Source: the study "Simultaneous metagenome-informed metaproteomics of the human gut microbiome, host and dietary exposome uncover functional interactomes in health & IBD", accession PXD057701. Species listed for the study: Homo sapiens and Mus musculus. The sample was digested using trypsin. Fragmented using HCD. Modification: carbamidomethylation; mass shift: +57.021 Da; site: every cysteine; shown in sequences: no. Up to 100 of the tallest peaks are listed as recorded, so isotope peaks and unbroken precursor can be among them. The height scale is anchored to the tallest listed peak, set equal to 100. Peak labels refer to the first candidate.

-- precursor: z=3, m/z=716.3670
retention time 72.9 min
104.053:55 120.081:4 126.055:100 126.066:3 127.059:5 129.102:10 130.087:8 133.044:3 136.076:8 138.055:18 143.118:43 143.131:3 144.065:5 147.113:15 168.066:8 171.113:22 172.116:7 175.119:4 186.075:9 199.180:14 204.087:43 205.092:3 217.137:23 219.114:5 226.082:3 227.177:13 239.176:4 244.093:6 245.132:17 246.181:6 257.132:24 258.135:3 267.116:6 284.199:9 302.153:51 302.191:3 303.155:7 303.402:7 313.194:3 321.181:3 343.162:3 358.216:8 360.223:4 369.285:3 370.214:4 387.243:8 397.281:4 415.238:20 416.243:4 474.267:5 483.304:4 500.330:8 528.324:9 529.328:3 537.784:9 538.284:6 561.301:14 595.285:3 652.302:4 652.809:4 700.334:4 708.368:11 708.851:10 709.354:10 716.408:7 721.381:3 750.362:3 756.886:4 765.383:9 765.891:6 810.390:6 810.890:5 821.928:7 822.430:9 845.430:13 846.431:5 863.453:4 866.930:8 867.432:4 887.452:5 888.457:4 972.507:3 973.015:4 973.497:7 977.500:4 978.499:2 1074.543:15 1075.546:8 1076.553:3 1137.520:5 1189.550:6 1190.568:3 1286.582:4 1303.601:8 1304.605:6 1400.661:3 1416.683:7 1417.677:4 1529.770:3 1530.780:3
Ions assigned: no ion series assigned
Proposed sequence: unidentified
Precursor neutral mass: 2146.079 Da